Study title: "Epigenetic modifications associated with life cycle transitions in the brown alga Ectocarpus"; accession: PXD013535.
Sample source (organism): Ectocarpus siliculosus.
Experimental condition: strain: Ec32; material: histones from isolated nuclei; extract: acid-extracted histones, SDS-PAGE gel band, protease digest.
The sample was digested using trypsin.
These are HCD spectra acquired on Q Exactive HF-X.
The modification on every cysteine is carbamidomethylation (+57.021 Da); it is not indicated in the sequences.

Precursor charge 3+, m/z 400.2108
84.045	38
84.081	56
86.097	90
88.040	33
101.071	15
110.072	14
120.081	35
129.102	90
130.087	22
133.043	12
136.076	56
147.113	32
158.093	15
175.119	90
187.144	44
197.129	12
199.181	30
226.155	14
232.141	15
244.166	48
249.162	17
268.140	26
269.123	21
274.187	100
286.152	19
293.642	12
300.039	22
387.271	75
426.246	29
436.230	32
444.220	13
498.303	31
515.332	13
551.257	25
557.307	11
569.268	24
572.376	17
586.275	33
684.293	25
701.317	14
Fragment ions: 274.187 [y2], 86.097 [L/I immonium], 175.119 [y1], 387.271 [y3], 84.045 [E-H2O immonium], 88.040 [D immonium], 436.230 [b4-H2O], 498.303 [y4-NH3], 268.140 [b2-H2O], 551.257 [b5-H2O], 684.293 [b6], 569.268 [b5], 269.123 [b2-NH3], 286.152 [b2], 158.093 [y1-NH3], 101.071 [Q immonium], 515.332 [y4]
Ranking: {"ERPADDQLVR": "99%"}
Modified residues: none; Formula: C49H83N17O18; Calculated mass: 1197.6102 Da; Precursor mass error: +0.3 ppm; Bond coverage: 6 of 9; Species: Ectocarpus siliculosus; Order not shown by the fragments: E1-R2, P3-D5